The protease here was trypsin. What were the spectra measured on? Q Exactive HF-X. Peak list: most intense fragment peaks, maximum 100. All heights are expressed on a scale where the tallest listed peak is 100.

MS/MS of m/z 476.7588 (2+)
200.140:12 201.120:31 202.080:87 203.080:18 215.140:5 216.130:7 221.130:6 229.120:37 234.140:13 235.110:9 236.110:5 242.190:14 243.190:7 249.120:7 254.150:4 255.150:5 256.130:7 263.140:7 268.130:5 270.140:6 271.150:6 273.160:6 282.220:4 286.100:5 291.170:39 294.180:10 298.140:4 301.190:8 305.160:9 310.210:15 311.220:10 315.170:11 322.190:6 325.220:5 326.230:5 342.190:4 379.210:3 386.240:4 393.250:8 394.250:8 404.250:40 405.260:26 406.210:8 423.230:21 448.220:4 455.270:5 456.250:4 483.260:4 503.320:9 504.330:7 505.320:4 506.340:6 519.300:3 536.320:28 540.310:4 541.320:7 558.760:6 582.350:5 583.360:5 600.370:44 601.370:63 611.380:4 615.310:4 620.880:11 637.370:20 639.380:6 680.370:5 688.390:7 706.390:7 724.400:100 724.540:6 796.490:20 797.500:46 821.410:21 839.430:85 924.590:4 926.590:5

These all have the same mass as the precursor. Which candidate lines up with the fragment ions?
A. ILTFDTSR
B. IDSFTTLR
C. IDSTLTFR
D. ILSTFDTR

C, IDSTLTFR.

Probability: 99%
Identified fragments: 201.120 is a2 | 229.120 is b2 | 298.140 is b3-H2O | 305.160 is y2-NH3 | 322.190 is y2 | 406.210 is y3-NH3 | 423.230 is y3 | 519.300 is y4-NH3 | 536.320 is y4 | 637.370 is y5 | 706.390 is y6-H2O | 724.400 is y6 | 821.410 is y7-H2O | 839.430 is y7